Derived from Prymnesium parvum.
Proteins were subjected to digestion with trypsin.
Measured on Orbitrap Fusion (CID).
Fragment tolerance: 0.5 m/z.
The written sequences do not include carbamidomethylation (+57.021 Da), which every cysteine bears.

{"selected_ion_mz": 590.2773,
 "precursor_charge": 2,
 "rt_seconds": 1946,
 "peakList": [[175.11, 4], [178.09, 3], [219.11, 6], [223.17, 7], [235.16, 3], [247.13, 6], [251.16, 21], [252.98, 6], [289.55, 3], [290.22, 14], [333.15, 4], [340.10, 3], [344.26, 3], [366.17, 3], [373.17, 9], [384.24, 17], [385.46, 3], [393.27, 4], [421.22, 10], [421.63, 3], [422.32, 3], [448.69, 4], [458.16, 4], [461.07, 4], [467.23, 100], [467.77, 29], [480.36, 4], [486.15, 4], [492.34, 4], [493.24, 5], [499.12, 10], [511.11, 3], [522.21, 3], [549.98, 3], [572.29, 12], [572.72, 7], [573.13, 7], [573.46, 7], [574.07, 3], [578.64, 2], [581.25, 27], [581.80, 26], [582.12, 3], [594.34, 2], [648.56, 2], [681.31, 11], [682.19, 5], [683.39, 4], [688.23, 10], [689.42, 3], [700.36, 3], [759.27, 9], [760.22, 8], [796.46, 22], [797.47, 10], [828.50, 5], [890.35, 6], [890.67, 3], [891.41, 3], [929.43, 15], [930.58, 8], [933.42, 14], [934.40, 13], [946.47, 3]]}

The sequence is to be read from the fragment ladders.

The uncharged mass of the precursor at m/z 590.2773 (2+) is 1178.540 Da.

Series: y; read from: C-terminus; start: water plus a proton (19.018):
y1 175.11: +156.09 = R
y3 333.15: +158.04 = a mass that would fit A + S, or G + T
y4 480.36: +147.21 = F
y5 594.34: +113.98 = N
y6 681.31: +86.97 = S
y7 796.46: +115.15 = D
y8 933.42: +136.96 = H
Intact peptide (MH+) less the final y ion: 246.13 = a mass that would fit D + M, or F + V, or M(+15.99) + V

b ladder (N-terminus first), start = proton (1.007):
b2 247.13: +246.12 = a mass that would fit D + M, or F + V, or M(+15.99) + V
b3 384.24: +137.11 = H
b4 499.12: +114.88 = D
b6 700.36: +201.24 = a mass that would fit N + S

From these steps alone: <246.12>HDSNF<158.04>R.

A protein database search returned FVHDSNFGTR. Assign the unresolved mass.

Gap 246.12 -> FV (246.137)
Gap 158.04 -> GT (158.069)
Total: 1178.547 Da calculated, 1178.540 Da from the precursor.

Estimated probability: 99%
Assigned peaks:
175.11,y1+
333.15,y3+
480.36,y4+
594.34,y5+
681.31,y6+
796.46,y7+
933.42,y8+
467.23,y8++
247.13,b2+
384.24,b3+
499.12,b4+
700.36,b6+
366.17,b3-H2O+
219.11,a2+
581.25,prec-H2O++
682.19,y6+ M+1
797.47,y7+ M+1